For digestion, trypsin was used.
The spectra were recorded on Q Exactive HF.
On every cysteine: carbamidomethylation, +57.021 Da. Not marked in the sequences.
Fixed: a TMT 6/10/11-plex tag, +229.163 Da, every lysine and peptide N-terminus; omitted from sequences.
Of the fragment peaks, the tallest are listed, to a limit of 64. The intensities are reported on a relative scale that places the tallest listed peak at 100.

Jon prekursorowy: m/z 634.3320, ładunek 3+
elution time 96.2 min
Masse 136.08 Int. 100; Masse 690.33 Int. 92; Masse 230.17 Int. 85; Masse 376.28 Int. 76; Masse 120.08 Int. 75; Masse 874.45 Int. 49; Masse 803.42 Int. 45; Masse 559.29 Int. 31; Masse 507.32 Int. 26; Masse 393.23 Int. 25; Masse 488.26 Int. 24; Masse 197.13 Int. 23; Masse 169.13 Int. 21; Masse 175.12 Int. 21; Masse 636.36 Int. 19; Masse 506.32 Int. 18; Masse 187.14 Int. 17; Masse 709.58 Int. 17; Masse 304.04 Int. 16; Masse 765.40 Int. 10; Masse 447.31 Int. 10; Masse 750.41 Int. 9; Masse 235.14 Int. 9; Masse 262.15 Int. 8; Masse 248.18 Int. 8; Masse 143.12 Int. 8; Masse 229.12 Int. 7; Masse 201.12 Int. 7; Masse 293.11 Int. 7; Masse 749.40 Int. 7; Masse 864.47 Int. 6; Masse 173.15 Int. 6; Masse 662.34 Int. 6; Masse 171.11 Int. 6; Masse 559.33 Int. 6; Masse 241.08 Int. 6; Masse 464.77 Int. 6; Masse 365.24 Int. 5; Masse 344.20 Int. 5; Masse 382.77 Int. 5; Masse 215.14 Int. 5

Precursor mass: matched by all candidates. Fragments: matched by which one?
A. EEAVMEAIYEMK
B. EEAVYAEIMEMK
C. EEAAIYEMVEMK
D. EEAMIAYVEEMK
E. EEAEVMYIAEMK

D, namely EEAMIAYVEEMK. Matches (b and y ions) = 5 for A, 5 for B, 5 for C, 10 for D and 5 for E.

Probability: 99%
Peak identities: y1 +K (376.28); y2 +M (507.32); y3 +E (636.36); y4 +E (765.40); y5 +V (864.47); b2 +EE (488.26); b3 +A (559.29); b4 +M (690.33); b5 +I (803.42); b6 +A (874.45); a4 (662.34); internal VE-CO (201.12); internal VE (229.12); imm Y (136.08); tag ion (230.17)